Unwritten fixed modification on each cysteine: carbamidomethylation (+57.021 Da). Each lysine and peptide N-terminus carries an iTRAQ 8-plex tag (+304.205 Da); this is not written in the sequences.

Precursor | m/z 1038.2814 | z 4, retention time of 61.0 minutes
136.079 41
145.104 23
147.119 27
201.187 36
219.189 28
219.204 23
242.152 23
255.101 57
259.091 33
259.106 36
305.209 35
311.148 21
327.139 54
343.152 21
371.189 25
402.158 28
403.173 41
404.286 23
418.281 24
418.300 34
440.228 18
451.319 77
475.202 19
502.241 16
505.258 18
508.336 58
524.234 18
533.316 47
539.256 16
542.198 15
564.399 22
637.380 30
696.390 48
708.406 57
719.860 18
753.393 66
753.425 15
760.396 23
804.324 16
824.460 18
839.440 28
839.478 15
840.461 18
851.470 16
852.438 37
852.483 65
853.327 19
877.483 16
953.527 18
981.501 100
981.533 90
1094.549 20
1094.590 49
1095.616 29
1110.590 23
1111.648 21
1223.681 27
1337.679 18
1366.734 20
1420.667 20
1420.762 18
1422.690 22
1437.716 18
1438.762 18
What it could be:
1. LDYGVELQDTVMMGADYYQTEAEIASLMAEGK: high
Molecular formula: C167[13C]14H285N41[15N]2O61S3
Monoisotopic mass: 4149.0094 Da
Share of listed intensity explained: 35%
Bond coverage: 13 of 31
From protein: Glucose-1-phosphate adenylyltransferase (Ahy_A07g035518, A0A445CE34)
Protein positions: 428-459
Species: Arachis hypogaea
Neutral mass: 4149.096 Da
Residues the ladder does not order: G4-V5, Q8-D9, V11-E23, I24-M28
Peak identities:
136.079 41 ?
145.104 23 ?
147.119 27 ?
201.187 36 ?
219.189 28 ?
219.204 23 ?
242.152 23 ?
255.101 57 ?
259.091 33 ?
259.106 36 ?
305.209 35 intact tag
311.148 21 ?
327.139 54 ?
343.152 21 ?
371.189 25 int. ELQ
402.158 28 ?
403.173 41 ?
404.286 23 ?
418.281 24 ?
418.300 34 b1
440.228 18 ?
451.319 77 y1
475.202 19 ?
502.241 16 ?
505.258 18 ?
508.336 58 y2
524.234 18 ?
533.316 47 b2
539.256 16 ?
542.198 15 ?
564.399 22 ?
637.380 30 y3
696.390 48 b3
708.406 57 y4
719.860 18 ?
753.393 66 ?
753.425 15 ?
760.396 23 ?
804.324 16 ?
824.460 18 ?
839.440 28 ?
839.478 15 ?
840.461 18 ?
851.470 16 ?
852.438 37 ?
852.483 65 b5
853.327 19 ?
877.483 16 ?
953.527 18 a6
981.501 100 ?
981.533 90 b6
1094.549 20 ?
1094.590 49 b7
1095.616 29 ?
1110.590 23 ?
1111.648 21 ?
1223.681 27 y9
1337.679 18 b9
1366.734 20 ?
1420.667 20 ?
1420.762 18 ?
1422.690 22 ?
1437.716 18 ?
1438.762 18 b10

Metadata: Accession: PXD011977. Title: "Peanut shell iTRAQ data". The sample material stems from Arachis hypogaea. Sample details: run type: fraction series; material: shell; extract: high-pH reversed-phase peptide fraction; itraq channels: mixed treatment conditions. Enzymatic digestion was performed using trypsin. The measurements were made on TripleTOF 5600.